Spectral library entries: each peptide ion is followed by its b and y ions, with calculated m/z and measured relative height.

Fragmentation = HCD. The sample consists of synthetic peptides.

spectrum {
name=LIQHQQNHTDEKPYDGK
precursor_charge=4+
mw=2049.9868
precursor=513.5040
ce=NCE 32
147.113; 28.6 <y_1>
204.134; 75.2 <y_2>
227.175; 25.7 <b_2>
290.142; 33.4 <y_5²⁺>
319.161; 10.0 <y_3>
354.190; 8.1 <y_6²⁺>
355.234; 9.2 <b_3>
418.711; 19.8 <y_7²⁺>
482.225; 15.0 <y_4>
500.260; 6.6 <b_8²⁺>
526.748; 18.5 <y_9²⁺>
566.261; 81.9 <y_14³⁺>
579.277; 100.0 <y_5>
595.278; 12.8 <y_10²⁺>
608.297; 62.9 <b_10²⁺>
608.947; 36.6 <y_15³⁺>
616.627; 25.4 <b_15³⁺>
635.634; 15.2 <b_16³⁺>
646.642; 46.2 <y_16³⁺>
652.299; 11.3 <y_11²⁺>
672.818; 23.1 <b_11²⁺>
736.866; 8.8 <b_12²⁺>
848.887; 12.4 <y_14²⁺>
1052.490; 8.3 <y_9>
}

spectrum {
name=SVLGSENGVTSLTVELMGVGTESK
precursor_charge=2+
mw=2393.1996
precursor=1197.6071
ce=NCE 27
187.108; 11.0 <b_2>
234.145; 12.1 <y_2>
300.192; 6.4 <b_3>
363.187; 10.2 <y_3>
444.245; 5.2 <b_5>
464.235; 6.8 <y_4>
521.257; 80.4 <y_5>
620.325; 10.8 <y_6>
677.346; 72.7 <y_7>
744.352; 9.8 <b_8>
808.387; 54.0 <y_8>
843.421; 19.5 <b_9>
911.467; 14.0 <y_18²⁺>
921.471; 38.8 <y_9>
944.468; 7.2 <b_10>
1048.015; 9.9 <y_21²⁺>
1050.514; 70.6 <y_10>
1104.557; 30.6 <y_22²⁺>
1149.582; 34.6 <y_11>
1245.632; 5.0 <b_13>
1250.630; 70.1 <y_12>
1363.714; 29.8 <y_13>
1450.746; 45.4 <y_14>
1551.793; 100.0 <y_15>
1650.862; 13.4 <y_16>
1707.883; 23.6 <y_17>
1821.926; 23.8 <y_18>
}

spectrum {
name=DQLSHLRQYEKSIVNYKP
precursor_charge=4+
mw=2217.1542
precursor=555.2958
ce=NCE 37
116.071; 100.0 <y_1>
244.093; 73.7 <b_2>
244.166; 12.9 <y_2>
357.177; 5.1 <b_3>
407.229; 1.6 <y_3>
414.224; 1.4 <y_10³⁺>
425.730; 1.3 <b_7²⁺>
489.759; 2.9 <b_8²⁺>
521.272; 10.5 <y_4>
571.291; 4.5 <b_9²⁺>
581.268; 2.3 <b_5>
620.340; 9.1 <y_5>
621.336; 5.6 <y_15³⁺>
635.812; 6.0 <b_10²⁺>
694.352; 2.3 <b_6>
699.860; 6.8 <b_11²⁺>
733.424; 2.8 <y_6>
743.376; 8.5 <b_12²⁺>
799.918; 4.3 <b_13²⁺>
820.456; 2.8 <y_7>
849.452; 3.5 <b_14²⁺>
850.453; 4.3 <b_7>
906.474; 3.0 <b_15²⁺>
931.500; 2.9 <y_15²⁺>
1270.617; 5.0 <b_10>
}

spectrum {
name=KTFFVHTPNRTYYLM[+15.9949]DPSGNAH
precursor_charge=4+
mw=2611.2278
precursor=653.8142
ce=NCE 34
156.077; 100.0 <y_1>
227.114; 18.9 <y_2>
230.150; 3.5 <b_2>
243.109; 2.1 <y_5²⁺>
291.635; 29.0 <y_6²⁺>
341.157; 5.0 <y_3>
349.149; 2.7 <y_7²⁺>
380.711; 12.8 <b_6²⁺>
398.178; 15.7 <y_4>
431.235; 5.9 <b_7²⁺>
485.210; 29.3 <y_5>
498.261; 3.9 <b_12³⁺>
524.287; 3.5 <b_4>
552.616; 7.6 <b_13³⁺>
582.263; 89.6 <y_6>
623.355; 19.7 <b_5>
639.322; 2.7 <b_15³⁺>
697.290; 14.6 <y_7>
746.888; 15.1 <b_12²⁺>
760.414; 7.8 <b_6>
828.420; 18.8 <b_13²⁺>
861.462; 4.0 <b_7>
876.394; 12.2 <y_15²⁺>
884.962; 10.8 <b_14²⁺>
926.918; 3.0 <y_16²⁺>
957.409; 3.2 <y_9>
958.480; 3.6 <b_15²⁺>
1015.993; 4.0 <b_16²⁺>
}

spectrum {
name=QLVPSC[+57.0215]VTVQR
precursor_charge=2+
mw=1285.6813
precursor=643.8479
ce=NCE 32
175.119; 11.1 <y_1>
242.150; 35.1 <b_2>
303.178; 2.0 <y_2>
341.218; 36.2 <b_3>
473.742; 28.6 <y_8²⁺>
503.294; 5.5 <y_4>
523.277; 3.8 <y_9²⁺>
602.362; 4.7 <y_5>
762.393; 10.9 <y_6>
849.425; 8.3 <y_7>
946.477; 100.0 <y_8>
1045.546; 14.9 <y_9>
1158.630; 1.8 <y_10>
}